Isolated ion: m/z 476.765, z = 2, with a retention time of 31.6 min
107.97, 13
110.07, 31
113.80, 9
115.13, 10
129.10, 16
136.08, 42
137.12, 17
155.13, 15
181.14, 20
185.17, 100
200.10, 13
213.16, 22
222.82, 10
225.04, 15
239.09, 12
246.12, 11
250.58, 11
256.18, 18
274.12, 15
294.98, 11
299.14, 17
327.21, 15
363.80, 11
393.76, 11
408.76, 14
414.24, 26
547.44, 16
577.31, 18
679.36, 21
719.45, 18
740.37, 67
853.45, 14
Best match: VLYYSATK(+8.01)
Probability: 99%
Formula: C39[13C]6H69N7[15N]2O13
Calculated mass: 951.5157 Da
Matched intensity: 57%
Bonds covered: 7 of 7
Residues the ladder does not order: none
Fragment matches: Y immonium 136.08; y1-H2O 137.12; y1 155.13; a2 185.17; b2 213.16; y2 256.18; y3 327.21; y4 414.24; y5 577.31; b6-H2O 679.36; y6 740.37; y7 853.45

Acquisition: The sample is from Homo sapiens. Sample details: strain: SNU-1; material: cells; health: stomach cancer; fraction: fraction 7. Proteins were subjected to digestion with trypsin. The spectra come from Q Exactive, and fragmentation was by HCD.